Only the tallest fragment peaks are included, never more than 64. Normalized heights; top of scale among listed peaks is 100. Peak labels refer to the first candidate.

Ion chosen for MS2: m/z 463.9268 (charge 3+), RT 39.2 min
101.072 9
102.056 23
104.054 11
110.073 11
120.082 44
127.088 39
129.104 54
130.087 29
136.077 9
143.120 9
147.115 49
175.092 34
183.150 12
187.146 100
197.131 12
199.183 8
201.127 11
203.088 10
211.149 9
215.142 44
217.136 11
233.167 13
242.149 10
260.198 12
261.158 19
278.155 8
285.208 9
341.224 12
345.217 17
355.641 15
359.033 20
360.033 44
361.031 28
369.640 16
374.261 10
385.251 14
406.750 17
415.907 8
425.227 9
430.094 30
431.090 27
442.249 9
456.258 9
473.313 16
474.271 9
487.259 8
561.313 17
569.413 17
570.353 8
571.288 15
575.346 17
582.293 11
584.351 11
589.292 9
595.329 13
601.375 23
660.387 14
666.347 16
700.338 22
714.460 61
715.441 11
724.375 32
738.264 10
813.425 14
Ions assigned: y(1) 147.115 | y(2) 260.198 | y(4) 473.313 | y(5) 601.375 | y(6) 714.460 | y(1)-H2O 129.104 | y(1)-NH3 130.087 | y(5)-NH3 584.351 | imm(Q) 101.072 | imm(E) 102.056
Best match: TSSAEVTIQNVIK - likely, 80%
Neutral mass: 1388.759 Da

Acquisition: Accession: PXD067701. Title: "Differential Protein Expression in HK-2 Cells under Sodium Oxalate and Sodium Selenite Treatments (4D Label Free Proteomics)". Sample origin: Homo sapiens. Sample conditions: strain: HK-2; material: cells. The digesting enzyme was trypsin. MS/MS on Q Exactive, fragmentation by HCD.